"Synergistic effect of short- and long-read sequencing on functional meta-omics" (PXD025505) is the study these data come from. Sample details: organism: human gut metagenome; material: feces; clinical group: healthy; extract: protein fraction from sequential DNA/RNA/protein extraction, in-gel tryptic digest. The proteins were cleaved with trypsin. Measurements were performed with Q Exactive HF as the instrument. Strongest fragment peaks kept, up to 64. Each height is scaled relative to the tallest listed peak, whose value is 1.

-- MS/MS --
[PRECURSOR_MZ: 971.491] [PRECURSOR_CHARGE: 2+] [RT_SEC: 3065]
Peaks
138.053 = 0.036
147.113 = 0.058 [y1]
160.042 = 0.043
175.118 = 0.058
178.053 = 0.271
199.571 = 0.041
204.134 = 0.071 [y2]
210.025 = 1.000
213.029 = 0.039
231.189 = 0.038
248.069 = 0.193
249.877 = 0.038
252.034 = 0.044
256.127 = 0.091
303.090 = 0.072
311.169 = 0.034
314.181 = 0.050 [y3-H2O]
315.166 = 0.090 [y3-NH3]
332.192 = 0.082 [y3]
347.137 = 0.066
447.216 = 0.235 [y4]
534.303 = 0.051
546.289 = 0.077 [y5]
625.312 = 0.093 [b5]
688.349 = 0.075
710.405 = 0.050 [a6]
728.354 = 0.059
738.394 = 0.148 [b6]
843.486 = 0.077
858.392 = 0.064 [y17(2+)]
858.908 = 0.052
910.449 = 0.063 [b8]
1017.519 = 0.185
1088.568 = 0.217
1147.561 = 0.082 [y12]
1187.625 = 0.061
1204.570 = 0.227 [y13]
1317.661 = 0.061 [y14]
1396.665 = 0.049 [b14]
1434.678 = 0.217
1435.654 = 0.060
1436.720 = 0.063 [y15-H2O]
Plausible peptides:
- LITC[Carbamidomethyl]HLGN[Deamidated]GSSIAAVDQGK [98%]
Formula: C81H136N24O29S; Calculated monoisotopic mass: 1940.9626 Da; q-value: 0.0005; Precursor neutral mass: 1940.967 Da